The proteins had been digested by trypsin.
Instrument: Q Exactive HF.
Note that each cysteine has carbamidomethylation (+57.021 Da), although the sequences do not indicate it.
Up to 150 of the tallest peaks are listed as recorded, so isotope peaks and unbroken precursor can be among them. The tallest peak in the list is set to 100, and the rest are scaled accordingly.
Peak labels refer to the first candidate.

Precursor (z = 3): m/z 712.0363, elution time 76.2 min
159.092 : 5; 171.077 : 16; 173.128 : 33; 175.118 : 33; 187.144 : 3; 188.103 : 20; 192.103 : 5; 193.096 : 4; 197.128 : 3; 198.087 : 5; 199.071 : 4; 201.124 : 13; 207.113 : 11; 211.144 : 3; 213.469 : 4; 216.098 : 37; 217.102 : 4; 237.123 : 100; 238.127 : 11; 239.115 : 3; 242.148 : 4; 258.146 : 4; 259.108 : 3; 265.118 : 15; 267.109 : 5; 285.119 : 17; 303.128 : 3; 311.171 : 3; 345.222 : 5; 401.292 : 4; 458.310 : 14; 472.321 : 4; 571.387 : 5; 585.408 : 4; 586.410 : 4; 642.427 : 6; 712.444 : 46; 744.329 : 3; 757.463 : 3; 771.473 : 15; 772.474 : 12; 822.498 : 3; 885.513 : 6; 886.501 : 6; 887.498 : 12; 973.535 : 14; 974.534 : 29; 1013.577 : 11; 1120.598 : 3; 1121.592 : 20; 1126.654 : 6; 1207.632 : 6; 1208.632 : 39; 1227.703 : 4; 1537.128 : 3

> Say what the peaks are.
175.118  y1+ +R
345.222  y3+ +AV
458.310  y4+ +L
571.387  y5+ +I
642.427  y6+ +A
757.463  y7+ +D
885.513  y8+ +Q
1013.577  y9+ +Q
1126.654  y10+ +L
1227.703  y11+ +T
265.118  b2+ +TY
237.123  a2+
238.127  a2+ M+1

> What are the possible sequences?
{"TYTEFQHTLQQDAILAVR": 0.99}
Another precursor seems to contribute: NTSFSDGELALLR/2 at m/z 711.86, with b2+ 216.098, b3+ 303.128, y4+ 472.321, y5+ 585.408, y7+ 771.473, y8+ 886.501, y9+ 973.535, y10+ 1120.598, y11+ 1207.632